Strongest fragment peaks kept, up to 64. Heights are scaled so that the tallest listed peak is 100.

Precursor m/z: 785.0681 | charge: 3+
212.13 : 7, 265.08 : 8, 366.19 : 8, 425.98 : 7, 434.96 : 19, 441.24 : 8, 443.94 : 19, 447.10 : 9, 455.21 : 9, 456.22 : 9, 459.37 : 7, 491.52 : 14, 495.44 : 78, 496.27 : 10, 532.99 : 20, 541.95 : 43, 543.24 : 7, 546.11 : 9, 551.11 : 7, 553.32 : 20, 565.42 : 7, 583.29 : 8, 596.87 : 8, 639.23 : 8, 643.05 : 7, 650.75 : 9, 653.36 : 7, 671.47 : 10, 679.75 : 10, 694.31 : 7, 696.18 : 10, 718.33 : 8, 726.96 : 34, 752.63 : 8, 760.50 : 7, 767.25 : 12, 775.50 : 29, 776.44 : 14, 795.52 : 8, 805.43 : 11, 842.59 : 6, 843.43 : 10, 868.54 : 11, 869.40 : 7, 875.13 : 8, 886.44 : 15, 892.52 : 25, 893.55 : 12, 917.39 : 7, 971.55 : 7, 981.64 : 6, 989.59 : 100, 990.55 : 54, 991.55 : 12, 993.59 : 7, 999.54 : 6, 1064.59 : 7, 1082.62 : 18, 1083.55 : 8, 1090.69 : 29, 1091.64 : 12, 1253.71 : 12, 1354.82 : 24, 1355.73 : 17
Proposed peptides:
1. QTIEAGANTITYTPPTSAELFK, probability 90%
Modified residues: none
Molecular formula: C105H165N25O36
Calculated monoisotopic mass: 2352.1849 Da
Share of listed intensity explained: 59%
Precursor neutral mass: 2352.182 Da
Peak annotations: 989.59 y(9)+, 495.44 y(9)++, 990.55 y(9)+ isotope, 541.95 b(11)-H2O++, 1090.69 y(10)+, 892.52 y(8)+, 1354.82 y(12)+, 443.94 b(9)++, 1082.62 b(11)-H2O+, 1355.73 y(12)+ isotope, 886.44 b(9)+, 1253.71 y(11)+, 1091.64 y(10)+ isotope, 893.55 y(8)+ isotope, 868.54 b(9)-H2O+ or y(16)-H2O++, 671.47 b(7)+, 455.21 b(4)-NH3+, 546.11 y(10)++, 583.29 b(6)-NH3+, 1083.55 b(11)-H2O+ isotope, 795.52 y(7)+, 551.11 b(11)++, 212.13 b(2)-H2O+, 694.31 y(6)+, 543.24 b(5)+, 653.36 b(7)-H2O+, 981.64 b(10)-H2O+, 999.54 b(10)+

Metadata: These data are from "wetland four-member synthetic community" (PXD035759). Conditions of this sample: organism: Ruminiclostridium cellulolyticum + Desulfovibrio vulgaris + Methanospirillum hungatei + Methanosaeta concilii; strain: H10 + Hildenborough + JF-1 + GP6; material: cells (quad-culture cell pellet); medium: modified VM medium with 10 g/L cellulose. The proteins had been digested by trypsin. Peptides were fragmented with HCD and the spectra were recorded on LTQ Orbitrap Elite. The fragment scans are low resolution (about ±0.5 m/z).